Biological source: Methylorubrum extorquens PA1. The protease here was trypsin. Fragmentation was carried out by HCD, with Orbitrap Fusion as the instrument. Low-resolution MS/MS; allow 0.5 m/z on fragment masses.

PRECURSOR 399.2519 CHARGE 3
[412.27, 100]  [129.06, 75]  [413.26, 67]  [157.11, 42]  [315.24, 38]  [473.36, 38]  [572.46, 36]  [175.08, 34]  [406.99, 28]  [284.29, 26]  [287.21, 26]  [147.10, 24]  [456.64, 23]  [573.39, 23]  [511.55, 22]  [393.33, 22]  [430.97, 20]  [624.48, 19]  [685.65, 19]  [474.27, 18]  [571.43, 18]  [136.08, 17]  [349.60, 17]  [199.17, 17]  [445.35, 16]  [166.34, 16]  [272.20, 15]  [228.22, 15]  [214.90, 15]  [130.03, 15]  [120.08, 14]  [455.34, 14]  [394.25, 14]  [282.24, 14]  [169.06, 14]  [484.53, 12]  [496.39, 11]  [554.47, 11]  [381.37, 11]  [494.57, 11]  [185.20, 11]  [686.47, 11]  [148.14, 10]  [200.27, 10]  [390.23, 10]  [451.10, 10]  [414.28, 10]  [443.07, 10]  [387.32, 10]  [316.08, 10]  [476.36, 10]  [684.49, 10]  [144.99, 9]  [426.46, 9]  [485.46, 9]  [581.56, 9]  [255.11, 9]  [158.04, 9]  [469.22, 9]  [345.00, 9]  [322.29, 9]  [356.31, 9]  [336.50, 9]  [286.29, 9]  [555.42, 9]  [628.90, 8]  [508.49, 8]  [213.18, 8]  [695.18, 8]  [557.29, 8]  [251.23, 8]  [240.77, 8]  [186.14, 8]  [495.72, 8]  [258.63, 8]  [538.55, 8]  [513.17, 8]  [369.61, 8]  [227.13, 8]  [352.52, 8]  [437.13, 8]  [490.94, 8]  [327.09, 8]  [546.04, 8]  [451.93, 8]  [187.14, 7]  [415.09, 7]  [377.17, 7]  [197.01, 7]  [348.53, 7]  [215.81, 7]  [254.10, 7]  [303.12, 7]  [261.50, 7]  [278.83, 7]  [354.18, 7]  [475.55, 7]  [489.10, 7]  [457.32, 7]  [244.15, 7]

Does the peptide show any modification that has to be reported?
No, none.

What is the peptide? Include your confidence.
KGTSVVLVPPAK
Est. probability: 99%

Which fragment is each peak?
| m/z | ion |
|---|---|
| 147.10 | y1 |
| 287.21 | b3 |
| 315.24 | y3 |
| 412.27 | y4 |
| 455.34 | y9++ or b5-H2O |
| 473.36 | b5 |
| 572.46 | b6 |
| 624.48 | y6 |

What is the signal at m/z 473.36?
The ion observed at m/z 473.36 is b5. It represents the first 5 residues (KGTSV), charge 1+.